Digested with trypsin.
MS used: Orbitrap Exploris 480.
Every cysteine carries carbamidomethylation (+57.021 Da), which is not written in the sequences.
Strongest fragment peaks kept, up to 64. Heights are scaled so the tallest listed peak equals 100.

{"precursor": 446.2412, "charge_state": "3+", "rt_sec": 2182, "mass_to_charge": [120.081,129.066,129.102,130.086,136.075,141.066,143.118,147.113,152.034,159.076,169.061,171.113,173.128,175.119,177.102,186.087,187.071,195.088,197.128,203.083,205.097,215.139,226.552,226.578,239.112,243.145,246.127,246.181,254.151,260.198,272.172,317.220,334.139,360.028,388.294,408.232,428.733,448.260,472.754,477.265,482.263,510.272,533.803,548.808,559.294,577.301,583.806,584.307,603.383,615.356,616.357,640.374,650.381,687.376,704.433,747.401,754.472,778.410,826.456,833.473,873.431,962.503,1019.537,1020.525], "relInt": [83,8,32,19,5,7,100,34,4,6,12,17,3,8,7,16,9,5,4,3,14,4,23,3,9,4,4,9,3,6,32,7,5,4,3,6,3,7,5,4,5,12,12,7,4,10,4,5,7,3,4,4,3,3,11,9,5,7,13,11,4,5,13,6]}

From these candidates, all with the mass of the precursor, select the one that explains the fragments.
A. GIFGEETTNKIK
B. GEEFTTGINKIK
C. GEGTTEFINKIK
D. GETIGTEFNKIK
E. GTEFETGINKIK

A fits best.

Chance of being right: 99%
Peaks accounted for:
143.12 → a(2)
120.08 → immonium F
147.11 → y(1)
129.10 → y(1)-H2O
130.09 → y(1)-NH3
171.11 → b(2)
205.10 → int. FG
1019.54 → y(9)
169.06 → int. GE-H2O
510.27 → y(9)(2+)
704.43 → y(6)
833.47 → y(7)
187.07 → int. GE
603.38 → y(5)
177.10 → int. FG-CO
408.23 → y(7)-H2O(2+)
159.08 → int. GE-CO
260.20 → y(2)
334.14 → int. FGE
584.31 → y(10)(2+) M+1
472.75 → y(8)-H2O(2+)
583.81 → y(10)(2+)
243.15 → int. NK
388.29 → y(3)